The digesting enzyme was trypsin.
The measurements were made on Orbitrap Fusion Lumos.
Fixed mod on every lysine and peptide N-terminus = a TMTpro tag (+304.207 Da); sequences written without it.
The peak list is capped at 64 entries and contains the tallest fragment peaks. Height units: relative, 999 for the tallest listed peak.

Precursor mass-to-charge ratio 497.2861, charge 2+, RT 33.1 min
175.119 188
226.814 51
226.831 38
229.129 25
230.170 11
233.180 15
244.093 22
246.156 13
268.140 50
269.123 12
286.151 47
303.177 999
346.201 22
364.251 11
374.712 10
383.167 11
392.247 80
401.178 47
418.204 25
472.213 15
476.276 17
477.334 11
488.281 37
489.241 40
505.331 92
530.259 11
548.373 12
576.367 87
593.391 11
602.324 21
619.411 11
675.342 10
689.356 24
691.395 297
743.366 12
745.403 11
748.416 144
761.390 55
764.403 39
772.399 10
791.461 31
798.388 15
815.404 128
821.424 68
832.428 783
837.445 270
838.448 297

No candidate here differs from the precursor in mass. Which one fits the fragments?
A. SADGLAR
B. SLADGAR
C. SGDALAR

It's B: SLADGAR. The matched b and y ions number 5 for A, 11 for B and 5 for C.

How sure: 99%
Assignments: 303.177 y3, 691.395 b4, 175.119 y1, 748.416 b5, 505.331 b2, 576.367 b3, 392.247 b1, 286.151 y3-NH3, 401.178 y4-NH3, 489.241 y5, 488.281 p-H2O^2, 418.204 y4, 229.129 y2-NH3, 244.093 int. ADG, 602.324 y6, 472.213 y5-NH3, 246.156 y2, 548.373 a3, 477.334 a2, 364.251 a1